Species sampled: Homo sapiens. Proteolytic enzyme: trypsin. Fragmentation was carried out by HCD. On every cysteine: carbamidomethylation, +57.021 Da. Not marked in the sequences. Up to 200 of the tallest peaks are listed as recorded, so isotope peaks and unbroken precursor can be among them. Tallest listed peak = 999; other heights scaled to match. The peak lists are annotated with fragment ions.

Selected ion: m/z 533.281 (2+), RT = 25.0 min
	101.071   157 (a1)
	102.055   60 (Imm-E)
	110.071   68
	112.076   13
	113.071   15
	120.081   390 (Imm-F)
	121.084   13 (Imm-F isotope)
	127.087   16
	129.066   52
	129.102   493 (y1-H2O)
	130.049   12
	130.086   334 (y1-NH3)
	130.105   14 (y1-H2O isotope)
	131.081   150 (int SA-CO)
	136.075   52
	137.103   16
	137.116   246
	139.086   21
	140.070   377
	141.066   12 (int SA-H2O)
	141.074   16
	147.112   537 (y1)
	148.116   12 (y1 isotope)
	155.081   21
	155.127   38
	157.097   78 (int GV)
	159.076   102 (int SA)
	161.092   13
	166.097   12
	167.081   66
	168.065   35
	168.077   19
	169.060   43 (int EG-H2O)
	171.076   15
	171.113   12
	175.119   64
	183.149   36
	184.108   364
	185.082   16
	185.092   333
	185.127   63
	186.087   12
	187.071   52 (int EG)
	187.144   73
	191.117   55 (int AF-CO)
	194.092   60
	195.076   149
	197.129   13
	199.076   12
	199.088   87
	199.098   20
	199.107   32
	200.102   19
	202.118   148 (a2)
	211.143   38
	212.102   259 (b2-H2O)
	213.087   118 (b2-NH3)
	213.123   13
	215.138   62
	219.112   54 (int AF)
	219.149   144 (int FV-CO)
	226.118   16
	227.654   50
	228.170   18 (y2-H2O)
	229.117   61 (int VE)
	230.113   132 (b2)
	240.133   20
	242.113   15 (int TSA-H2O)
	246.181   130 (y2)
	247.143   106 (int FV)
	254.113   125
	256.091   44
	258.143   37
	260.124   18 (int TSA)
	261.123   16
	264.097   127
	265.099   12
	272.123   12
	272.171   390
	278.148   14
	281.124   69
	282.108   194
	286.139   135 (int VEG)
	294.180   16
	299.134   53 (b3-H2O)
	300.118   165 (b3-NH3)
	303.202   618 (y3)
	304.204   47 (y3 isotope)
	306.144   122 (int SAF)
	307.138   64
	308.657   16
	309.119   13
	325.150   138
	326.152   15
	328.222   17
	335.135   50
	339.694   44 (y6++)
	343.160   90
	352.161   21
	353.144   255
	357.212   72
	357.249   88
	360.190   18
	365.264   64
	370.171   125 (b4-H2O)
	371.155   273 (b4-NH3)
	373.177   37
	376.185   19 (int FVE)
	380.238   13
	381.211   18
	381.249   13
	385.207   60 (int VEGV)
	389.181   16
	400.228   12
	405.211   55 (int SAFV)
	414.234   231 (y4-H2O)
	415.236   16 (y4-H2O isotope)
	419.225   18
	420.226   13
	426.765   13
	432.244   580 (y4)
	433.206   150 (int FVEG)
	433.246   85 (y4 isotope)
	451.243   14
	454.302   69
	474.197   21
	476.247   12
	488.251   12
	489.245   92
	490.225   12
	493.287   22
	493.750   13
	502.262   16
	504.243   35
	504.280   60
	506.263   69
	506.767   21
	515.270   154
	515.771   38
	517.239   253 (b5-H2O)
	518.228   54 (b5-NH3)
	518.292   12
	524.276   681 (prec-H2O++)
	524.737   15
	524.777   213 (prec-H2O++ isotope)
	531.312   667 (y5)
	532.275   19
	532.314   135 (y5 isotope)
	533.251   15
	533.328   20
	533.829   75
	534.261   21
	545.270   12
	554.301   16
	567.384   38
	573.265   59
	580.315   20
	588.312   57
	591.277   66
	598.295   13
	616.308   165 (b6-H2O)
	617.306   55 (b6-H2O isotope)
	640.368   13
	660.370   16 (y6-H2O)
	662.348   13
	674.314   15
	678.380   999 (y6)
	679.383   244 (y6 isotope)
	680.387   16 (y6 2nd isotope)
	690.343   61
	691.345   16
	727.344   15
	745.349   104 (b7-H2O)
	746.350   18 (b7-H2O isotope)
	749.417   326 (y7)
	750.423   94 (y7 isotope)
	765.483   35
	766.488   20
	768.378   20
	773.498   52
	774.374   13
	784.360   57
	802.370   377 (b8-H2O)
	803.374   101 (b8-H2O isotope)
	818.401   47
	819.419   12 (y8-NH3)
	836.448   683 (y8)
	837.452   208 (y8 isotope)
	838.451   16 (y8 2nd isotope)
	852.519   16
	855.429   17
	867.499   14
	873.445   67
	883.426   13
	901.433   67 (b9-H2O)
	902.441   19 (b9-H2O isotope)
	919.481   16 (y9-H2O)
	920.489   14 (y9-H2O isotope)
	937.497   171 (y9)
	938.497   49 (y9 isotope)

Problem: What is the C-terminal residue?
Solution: K, that is, lysine.

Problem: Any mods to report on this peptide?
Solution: None to report.

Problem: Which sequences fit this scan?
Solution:
* QTSAFVEGVK - very high

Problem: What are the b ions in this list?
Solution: b2.